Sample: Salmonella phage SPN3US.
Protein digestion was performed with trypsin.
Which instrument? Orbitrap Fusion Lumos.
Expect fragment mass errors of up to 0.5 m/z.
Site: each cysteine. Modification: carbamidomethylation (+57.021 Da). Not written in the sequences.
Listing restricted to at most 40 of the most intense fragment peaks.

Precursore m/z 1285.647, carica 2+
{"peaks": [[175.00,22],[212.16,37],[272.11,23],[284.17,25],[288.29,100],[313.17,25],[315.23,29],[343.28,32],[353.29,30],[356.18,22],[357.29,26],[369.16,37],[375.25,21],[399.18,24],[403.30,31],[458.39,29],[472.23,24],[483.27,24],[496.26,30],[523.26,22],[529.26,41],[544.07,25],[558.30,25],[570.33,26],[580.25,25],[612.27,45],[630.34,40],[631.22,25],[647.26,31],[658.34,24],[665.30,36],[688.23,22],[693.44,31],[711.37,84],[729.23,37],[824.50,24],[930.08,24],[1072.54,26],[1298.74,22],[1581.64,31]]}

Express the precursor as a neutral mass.
Mass (neutral) 2569.279 Da, computed as (m/z − 1.00728) × 2.

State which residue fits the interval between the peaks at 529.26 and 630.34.
The residue matching the gap of 101.08 is threonine (T), residue mass 101.05.

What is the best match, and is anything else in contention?
  ATGIADTVLFGPEPEFFLFDDIR	99%

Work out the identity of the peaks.
175.00 (y1), 288.29 (y2), 403.30 (y3), 665.30 (y5), 1072.54 (y8), 1298.74 (y10), 1581.64 (y13), 343.28 (b4), 529.26 (b6), 630.34 (b7), 729.23 (b8), 212.16 (b3-H2O), 612.27 (b7-H2O), 711.37 (b8-H2O), 824.50 (b9-H2O), 315.23 (a4)

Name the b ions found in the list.
b4, b6, b7 and b8.

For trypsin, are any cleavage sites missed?
Missed sites: 0.

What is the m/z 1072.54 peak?
The identity of the m/z 1072.54 peak is y8: the last 8 residues (FFLFDDIR), charge 1+.

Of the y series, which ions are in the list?
y1, y2, y3, y5, y8, y10 and y13.